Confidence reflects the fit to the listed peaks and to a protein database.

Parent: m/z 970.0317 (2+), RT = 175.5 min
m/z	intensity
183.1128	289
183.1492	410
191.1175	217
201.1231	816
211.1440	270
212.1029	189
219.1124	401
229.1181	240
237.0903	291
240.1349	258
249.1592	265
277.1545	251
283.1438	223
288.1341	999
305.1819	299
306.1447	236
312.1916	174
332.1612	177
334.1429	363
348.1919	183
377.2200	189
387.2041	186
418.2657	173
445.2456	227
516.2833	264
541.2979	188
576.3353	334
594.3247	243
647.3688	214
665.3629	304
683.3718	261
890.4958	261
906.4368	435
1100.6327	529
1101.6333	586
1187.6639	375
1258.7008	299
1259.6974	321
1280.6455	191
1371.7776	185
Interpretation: FASVYLASPLTAAASAITGK 0.99
Mods: none | Error: +1.3 ppm | Backbone bonds with an ion: 11 of 19 | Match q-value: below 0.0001 | Taxon: Chlorobaculum tepidum
Explained peaks: 183.1492 internal PL-CO, 191.1175 a2, 211.1440 internal PL, 219.1124 b2, 249.1592 internal YL-CO, 277.1545 internal YL, 288.1341 b3-H2O, 305.1819 y3, 306.1447 b3, 312.1916 internal PLT, 348.1919 internal YLA, 387.2041 b4-H2O, 418.2657 y4, 576.3353 y6, 647.3688 y7, 890.4958 y10, 1100.6327 y12, 1101.6333 y12 iso1, 1187.6639 y13, 1258.7008 y14, 1259.6974 y14 iso1, 1371.7776 y15

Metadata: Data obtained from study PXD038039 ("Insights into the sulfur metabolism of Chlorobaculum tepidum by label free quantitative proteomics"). The sample was sourced from Chlorobaculum tepidum TLS. Experimental condition: material: whole cell lysate; time: 40 hours post incubation. Protein digestion was performed with trypsin. MS/MS fragmentation: HCD.